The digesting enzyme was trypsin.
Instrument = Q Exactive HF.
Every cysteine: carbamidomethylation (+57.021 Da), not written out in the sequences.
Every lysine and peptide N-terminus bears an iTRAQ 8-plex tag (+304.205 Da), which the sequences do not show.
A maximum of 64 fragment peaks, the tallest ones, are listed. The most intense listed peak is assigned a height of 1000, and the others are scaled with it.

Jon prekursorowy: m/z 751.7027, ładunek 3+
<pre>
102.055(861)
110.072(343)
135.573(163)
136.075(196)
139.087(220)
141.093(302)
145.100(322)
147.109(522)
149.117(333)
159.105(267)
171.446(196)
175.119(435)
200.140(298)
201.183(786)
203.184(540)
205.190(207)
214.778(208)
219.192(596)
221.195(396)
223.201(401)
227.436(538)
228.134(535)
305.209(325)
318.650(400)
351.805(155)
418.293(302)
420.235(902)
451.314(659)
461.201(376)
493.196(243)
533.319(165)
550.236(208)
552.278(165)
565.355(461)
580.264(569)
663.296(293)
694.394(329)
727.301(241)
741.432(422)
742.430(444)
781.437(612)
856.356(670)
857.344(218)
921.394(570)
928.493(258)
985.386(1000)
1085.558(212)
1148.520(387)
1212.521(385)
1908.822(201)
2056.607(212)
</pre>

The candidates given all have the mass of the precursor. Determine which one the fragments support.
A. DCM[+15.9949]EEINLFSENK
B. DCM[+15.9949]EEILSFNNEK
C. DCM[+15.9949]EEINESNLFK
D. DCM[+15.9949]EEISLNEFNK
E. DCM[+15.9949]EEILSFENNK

A, namely DCM[+15.9949]EEINLFSENK. The counts of b and y ions that match are 11 for A, 7 for B, 7 for C, 7 for D and 7 for E.

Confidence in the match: secure
Assignments:
102.055	immonium E
305.209	tag ion
420.235	b1
451.314	y1
552.278	a2
565.355	y2
580.264	b2
663.296	b3-CH4SO
694.394	y3
727.301	b3
781.437	y4
856.356	b4
928.493	y5
985.386	b5
1212.521	b7